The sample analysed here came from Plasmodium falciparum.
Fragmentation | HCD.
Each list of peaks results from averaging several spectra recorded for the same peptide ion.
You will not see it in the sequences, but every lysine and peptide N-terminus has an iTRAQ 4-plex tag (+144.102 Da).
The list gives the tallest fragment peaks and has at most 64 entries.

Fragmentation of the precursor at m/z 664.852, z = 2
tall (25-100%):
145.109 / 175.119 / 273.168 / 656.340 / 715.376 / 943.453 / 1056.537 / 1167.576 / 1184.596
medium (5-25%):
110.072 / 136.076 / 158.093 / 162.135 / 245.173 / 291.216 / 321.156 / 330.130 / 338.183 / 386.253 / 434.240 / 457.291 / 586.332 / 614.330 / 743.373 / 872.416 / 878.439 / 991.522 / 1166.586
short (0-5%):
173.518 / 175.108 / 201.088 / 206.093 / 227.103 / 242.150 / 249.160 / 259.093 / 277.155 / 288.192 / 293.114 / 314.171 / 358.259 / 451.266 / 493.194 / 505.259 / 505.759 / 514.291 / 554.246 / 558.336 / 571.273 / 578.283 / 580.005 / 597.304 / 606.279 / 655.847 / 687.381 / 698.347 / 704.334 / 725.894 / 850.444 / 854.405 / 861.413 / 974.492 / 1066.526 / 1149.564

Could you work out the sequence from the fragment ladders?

Precursor neutral mass is 1327.689 Da (m/z 664.852, charge state 2+).

y series read C-terminus first; origin at water plus a proton (19.018):
y1 175.119: +156.101 = R
y2 338.183: +163.064 = Y
y3 451.266: +113.083 = L/I
y4 614.330: +163.064 = Y
y5 743.373: +129.043 = E
y6 872.416: +129.043 = E
y7 943.453: +71.037 = A
y8 1056.537: +113.084 = L/I
Mass difference, last y ion to MH+: 272.16 = Q with the terminal +144.10

b series, read from the N-terminus, starting from a proton (1.007):
b1 273.168: +272.161 = Q with the terminal +144.10
b2 386.253: +113.085 = L/I
b3 457.291: +71.038 = A
b4 586.332: +129.041 = E
b5 715.376: +129.044 = E
b6 878.439: +163.063 = Y
b7 991.522: +113.083 = L/I
The whole peptide (MH+ - H2O) lies 319.16 above the last b ion, matching a gap consistent with R + Y

We match the spectrum to QLAEEYLYR, calculated mass 1327.689 Da. Note that the steps do not separate L from I.

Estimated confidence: 0.99
Matched peaks:
- 175.12: y1
- 338.18: y2
- 451.27: y3
- 614.33: y4
- 743.37: y5
- 872.42: y6
- 943.45: y7
- 1056.54: y8
- 273.17: b1
- 386.25: b2
- 457.29: b3
- 586.33: b4
- 715.38: b5
- 878.44: b6
- 991.52: b7
- 158.09: y1-NH3
- 321.16: y2-NH3
- 434.24: y3-NH3
- 597.30: y4-NH3
- 854.41: y6-H2O
- 698.35: b5-NH3
- 861.41: b6-NH3
- 974.49: b7-NH3
- 245.17: a1
- 358.26: a2
- 558.34: a4
- 687.38: a5
- 850.44: a6
- 655.85: precursor-H2O²⁺
- 656.34: precursor-NH3²⁺
- 201.09: internal AE
- 249.16: internal YL-CO
- 259.09: internal EE
- 277.16: internal YL
- 293.11: internal EY
- 314.17: internal LAE
- 330.13: internal AEE
- 493.19: internal AEEY
- 136.08: Imm-Y
- 145.11: intact tag